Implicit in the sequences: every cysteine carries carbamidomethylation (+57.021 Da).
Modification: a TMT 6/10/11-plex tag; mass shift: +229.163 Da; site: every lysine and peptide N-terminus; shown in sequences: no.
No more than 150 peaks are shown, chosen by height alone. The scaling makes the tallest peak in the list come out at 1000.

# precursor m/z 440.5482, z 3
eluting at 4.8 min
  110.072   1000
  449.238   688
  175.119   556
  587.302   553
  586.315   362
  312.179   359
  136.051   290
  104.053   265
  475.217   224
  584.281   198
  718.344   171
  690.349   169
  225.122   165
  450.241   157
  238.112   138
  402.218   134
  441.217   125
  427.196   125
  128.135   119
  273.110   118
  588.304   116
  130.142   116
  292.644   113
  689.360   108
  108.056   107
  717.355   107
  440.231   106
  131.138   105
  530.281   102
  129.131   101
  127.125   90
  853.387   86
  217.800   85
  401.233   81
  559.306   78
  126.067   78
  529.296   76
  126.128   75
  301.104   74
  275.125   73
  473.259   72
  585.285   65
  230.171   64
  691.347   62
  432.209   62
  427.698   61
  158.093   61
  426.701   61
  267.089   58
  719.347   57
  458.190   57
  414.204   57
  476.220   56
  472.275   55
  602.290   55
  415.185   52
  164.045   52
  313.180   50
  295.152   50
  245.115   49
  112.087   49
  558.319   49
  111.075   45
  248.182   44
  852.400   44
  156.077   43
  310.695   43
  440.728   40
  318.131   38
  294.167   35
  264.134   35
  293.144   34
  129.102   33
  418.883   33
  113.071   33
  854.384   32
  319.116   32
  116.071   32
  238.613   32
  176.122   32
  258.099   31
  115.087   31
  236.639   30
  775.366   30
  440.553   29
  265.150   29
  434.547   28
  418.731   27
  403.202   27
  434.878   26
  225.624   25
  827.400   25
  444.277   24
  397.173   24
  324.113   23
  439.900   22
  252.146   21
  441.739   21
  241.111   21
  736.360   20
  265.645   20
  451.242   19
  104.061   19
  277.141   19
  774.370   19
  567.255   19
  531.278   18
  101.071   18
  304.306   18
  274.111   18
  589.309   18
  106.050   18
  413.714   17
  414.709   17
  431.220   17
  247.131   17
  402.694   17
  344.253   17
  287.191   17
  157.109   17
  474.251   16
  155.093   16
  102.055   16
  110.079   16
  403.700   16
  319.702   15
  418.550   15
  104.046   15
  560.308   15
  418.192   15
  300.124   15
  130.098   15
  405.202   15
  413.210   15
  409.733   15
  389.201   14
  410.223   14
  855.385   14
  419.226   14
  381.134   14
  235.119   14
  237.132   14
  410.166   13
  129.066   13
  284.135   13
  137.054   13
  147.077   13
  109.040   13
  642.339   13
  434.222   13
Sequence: GN[Deamidated]AGGMH[Oxidation]HHR 0.99
PTMs: deamidation on N2 and oxidation on H7 | Monoisotopic mass: 1318.6152 Da | Measured neutral mass: 1318.623 Da | Residues whose order the peaks leave open: none
Peak assignments: 101.071 AG-28 internal, 104.053 imm. M, 110.072 imm. H, 111.075 imm. H iso1, 112.087 imm. R-17, 126.128 reporter ion, 127.125 reporter ion, 128.135 reporter ion, 129.066 AG internal, 129.131 reporter ion, 130.142 reporter ion, 131.138 reporter ion, 157.109 y1-18, 158.093 y1-17, 175.119 y1, 176.122 y1 iso1, 225.122 y3^2, 225.624 y3^2 iso1, 230.171 cleaved tag, 247.131 HH-28 internal, 275.125 HH internal, 287.191 b1, 294.167 y2-18, 295.152 y2-17, 312.179 y2, 313.180 y2 iso1, 402.218 b2, 427.196 b7-18^2, 427.698 b7-18^2 iso1, 432.209 y3-17, 434.547 precursor-18^3, 434.878 precursor-18^3 iso1, 449.238 y3, 450.241 y3 iso1, 451.242 y3 iso2, 473.259 b3, 530.281 b4, 559.306 a5, 560.308 a5 iso1, 584.281 y4-18, 585.285 y4-18 iso1, 587.302 b5, 588.304 b5 iso1, 589.309 b5 iso2, 602.290 y4, 690.349 a6, 691.347 a6 iso1, 718.344 b6, 719.347 b6 iso1, 853.387 b7-18, 854.384 b7-18 iso1, 855.385 b7-18 iso2

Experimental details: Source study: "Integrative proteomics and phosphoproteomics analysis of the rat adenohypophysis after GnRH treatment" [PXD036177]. The analysed material came from Rattus norvegicus. Experimental condition: material: adenohypophysis; multiplexed conditions: negative control and GnRH (gonadorelin) treated. Digest: trypsin. The peptide ions were fragmented by HCD; the mass spectrometer was Q Exactive HF.